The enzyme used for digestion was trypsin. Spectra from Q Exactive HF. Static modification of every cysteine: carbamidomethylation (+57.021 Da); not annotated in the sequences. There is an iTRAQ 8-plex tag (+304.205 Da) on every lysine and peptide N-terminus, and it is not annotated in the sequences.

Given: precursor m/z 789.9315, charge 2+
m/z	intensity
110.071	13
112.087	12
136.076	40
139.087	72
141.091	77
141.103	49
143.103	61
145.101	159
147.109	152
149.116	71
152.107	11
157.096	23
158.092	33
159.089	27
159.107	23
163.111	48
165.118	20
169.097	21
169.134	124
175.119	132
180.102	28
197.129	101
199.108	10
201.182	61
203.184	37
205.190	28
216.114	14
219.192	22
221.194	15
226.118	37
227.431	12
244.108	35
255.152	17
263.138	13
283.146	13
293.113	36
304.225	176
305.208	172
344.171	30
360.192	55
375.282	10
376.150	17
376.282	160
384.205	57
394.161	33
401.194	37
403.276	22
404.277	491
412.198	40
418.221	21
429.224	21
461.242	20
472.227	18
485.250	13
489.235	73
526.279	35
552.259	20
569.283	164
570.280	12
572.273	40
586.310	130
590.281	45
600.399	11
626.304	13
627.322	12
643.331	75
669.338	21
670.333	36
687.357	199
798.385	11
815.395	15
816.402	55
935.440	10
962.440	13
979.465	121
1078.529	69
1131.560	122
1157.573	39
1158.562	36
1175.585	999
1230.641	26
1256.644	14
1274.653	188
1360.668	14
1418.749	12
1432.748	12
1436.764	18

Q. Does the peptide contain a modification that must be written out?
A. No modification to report.

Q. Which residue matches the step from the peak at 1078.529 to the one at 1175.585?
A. Gap: 97.056 | Match: proline (P) | Residue mass: 97.053

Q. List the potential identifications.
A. VPVYETPAGWR [99%]

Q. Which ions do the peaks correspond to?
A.
175.119: y1
418.221: y3
586.310: y5
687.357: y6
816.402: y7
979.465: y8
1078.529: y9
1175.585: y10
404.277: b1
600.399: b3
158.092: y1-NH3
344.171: y2-NH3
401.194: y3-NH3
472.227: y4-NH3
569.283: y5-NH3
670.333: y6-NH3
798.385: y7-H2O
962.440: y8-NH3
1157.573: y10-H2O
1158.562: y10-NH3
376.282: a1
141.103: int(PA-CO)
169.097: int(PA)
169.134: int(PV-CO)
197.129: int(PV)
199.108: int(TP)
216.114: int(GW-CO)
226.118: int(PAG)
244.108: int(GW)
263.138: int(VY)
293.113: int(YE)
360.192: int(PVY)
376.150: int(YET-H2O)
394.161: int(YET)
412.198: int(PAGW)
489.235: int(PVYE)
590.281: int(PVYET)
112.087: immonium R-NH3
136.076: immonium Y
159.089: immonium W